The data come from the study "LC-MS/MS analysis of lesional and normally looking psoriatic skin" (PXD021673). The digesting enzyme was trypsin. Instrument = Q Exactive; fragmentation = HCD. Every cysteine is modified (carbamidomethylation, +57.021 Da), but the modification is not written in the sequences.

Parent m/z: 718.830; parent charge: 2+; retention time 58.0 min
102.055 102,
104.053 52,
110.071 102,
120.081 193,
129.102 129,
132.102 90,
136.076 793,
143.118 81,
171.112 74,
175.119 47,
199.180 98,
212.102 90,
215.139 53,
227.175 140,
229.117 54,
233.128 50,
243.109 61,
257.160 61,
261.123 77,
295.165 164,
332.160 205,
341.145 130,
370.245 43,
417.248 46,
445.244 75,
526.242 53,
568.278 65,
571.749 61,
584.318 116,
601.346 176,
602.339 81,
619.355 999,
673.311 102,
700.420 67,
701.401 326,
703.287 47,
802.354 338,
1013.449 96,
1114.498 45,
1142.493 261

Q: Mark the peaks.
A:
immonium E 102.06
immonium M 104.05
immonium H 110.07
immonium F 120.08
y1 132.10
immonium Y 136.08
a2 143.12
b2 171.11
int PN 212.10
y2 295.17
int EPN 341.15
b5 526.24
b10^2 571.75
b6 673.31
b7 802.35
b9 1013.45
a10 1114.50
b10 1142.49

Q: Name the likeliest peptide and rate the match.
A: VAMSHFEPNEYI
P(correct): 0.99
Other possibilities: none

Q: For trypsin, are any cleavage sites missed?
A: No site was missed.

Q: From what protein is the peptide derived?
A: Aconitate hydratase, mitochondrial (ACO2, Q99798), residues 32 to 43.